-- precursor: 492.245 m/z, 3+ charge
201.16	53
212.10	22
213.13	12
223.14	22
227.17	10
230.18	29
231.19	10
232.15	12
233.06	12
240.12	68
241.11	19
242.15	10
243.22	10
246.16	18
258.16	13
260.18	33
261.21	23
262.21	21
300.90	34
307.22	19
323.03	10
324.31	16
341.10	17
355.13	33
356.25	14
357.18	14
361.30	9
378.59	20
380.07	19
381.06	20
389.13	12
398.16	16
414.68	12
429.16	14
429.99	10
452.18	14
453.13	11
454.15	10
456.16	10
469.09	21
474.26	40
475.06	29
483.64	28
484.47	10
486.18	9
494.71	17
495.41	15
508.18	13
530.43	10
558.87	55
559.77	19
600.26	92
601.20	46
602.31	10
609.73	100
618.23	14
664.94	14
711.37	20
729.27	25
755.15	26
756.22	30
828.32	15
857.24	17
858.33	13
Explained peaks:
y2	246.16
y5	600.26
y6	729.27
y8++	494.71
y9++	530.43
y10++	558.87
y11++	609.73
b2	258.16
b6	618.23
b2-H2O	240.12
b3-H2O	341.10
b4-H2O	398.16
a2	230.18
y5++ or b6-H2O++	300.90
y7++ or b8-H2O++	429.16
y5 M+1	601.20
Possible identities:
1) EQTGAMKEPEQVK | 99%
Elemental formula: C61H103N17O23S | Cleavages seen: 8 of 12 | Protein: Cell wall-associated protease (wprA, P54423) | Location: 46-58 | Residues whose order the peaks leave open: E1-Q2, P9-Q11, V12-K13

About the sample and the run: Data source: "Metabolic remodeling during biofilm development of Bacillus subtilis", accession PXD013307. The sample is from Bacillus subtilis subsp. subtilis NCIB 3610 = ATCC 6051 = DSM 10. The digesting enzyme was trypsin. Precursor fragmentation: HCD. Fragment masses are of low resolution, good to about 0.5 m/z.